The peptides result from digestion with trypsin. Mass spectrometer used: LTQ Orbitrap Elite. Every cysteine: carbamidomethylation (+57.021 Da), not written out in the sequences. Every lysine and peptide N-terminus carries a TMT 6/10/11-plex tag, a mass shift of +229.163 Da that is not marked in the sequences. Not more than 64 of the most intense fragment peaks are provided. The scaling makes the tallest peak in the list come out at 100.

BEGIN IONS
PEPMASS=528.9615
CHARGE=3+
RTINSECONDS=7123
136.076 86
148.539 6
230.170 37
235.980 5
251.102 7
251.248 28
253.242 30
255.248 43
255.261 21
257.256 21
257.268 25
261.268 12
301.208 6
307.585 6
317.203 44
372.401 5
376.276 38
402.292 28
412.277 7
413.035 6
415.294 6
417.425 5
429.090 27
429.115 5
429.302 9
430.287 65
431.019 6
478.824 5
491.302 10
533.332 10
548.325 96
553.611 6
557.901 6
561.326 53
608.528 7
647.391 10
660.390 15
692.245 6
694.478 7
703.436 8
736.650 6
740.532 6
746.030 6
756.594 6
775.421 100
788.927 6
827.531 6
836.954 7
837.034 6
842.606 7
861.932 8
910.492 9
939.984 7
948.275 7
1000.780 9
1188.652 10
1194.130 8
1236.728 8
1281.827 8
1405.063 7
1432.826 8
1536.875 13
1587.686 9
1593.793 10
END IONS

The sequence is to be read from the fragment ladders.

The uncharged mass of the precursor at m/z 528.9615 (3+) is 1583.863 Da.

From a start of water plus a proton (19.018), the y ions read from the C-terminal end:
y1 376.276: +357.258 = K(+229.16)
y2 491.302: +115.026 = D
y3 548.325: +57.023 = G
y4 647.391: +99.066 = V
From the last y ion up to MH+: 937.48 = an open gap

We read the b series from the N-terminus, starting from a proton (1.007):
b1 317.203: +316.196 = S with the terminal +229.16
b2 430.287: +113.084 = L/I
b3 561.326: +131.039 = M
b4 660.390: +99.064 = V
b5 775.421: +115.031 = D

Given the precursor mass, the b ion at 775.421 and the y ion at 647.391 break bonds that are 163.07 apart: Y

Record: peptide SIMVDYVGDK, matched; mass 1583.863 Da, calculated. The steps do not tell L from I, so the letters chosen there are not shown by the ladders.

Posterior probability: 0.99
Annotated peaks:
mz,ion
376.28,y1 +K
491.30,y2 +D
548.33,y3 +G
647.39,y4 +V
317.20,b1 +S
430.29,b2 +I
561.33,b3 +M
660.39,b4 +V
775.42,b5 +D
412.28,b2-H2O
402.29,a2
533.33,a3
136.08,Y immonium
230.17,cleaved tag